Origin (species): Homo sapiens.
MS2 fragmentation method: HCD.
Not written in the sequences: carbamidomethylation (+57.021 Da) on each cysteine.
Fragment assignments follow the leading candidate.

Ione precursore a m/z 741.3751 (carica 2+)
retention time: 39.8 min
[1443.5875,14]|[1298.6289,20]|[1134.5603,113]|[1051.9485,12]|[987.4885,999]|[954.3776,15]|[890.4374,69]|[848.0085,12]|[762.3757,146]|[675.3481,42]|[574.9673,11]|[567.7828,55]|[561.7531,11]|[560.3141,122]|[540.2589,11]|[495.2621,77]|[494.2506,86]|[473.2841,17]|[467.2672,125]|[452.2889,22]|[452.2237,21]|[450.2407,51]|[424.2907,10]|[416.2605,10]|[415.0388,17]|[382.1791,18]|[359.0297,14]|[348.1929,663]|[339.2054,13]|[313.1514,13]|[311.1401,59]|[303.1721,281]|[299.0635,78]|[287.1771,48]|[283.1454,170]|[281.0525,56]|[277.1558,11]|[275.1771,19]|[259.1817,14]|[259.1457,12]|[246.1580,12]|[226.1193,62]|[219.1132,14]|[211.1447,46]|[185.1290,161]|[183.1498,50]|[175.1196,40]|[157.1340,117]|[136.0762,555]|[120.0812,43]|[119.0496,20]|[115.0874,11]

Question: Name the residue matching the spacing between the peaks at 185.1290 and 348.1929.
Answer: The step is 163.0639; tyrosine (Y) has residue mass 163.0633 and matches it.

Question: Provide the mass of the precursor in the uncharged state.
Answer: The calculation (m/z − 1.00728) × 2 returns 1480.736 Da.

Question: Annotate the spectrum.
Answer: [(175.12, "y1"), (246.16, "y2"), (416.26, "y4"), (473.28, "y5"), (560.31, "y6"), (675.35, "y7"), (762.38, "y8"), (890.44, "y9"), (987.49, "y10"), (494.25, "y10++"), (1134.56, "y11"), (567.78, "y11++"), (185.13, "b2"), (348.19, "b3"), (495.26, "b4"), (157.13, "a2"), (467.27, "a4"), (226.12, "int. PQ"), (277.16, "int. LY"), (283.15, "int. YF-CO"), (311.14, "int. YF"), (313.15, "int. PQS"), (120.08, "immonium F"), (136.08, "immonium Y")]

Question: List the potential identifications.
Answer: ALYFPQSDSGLGAR [0.99]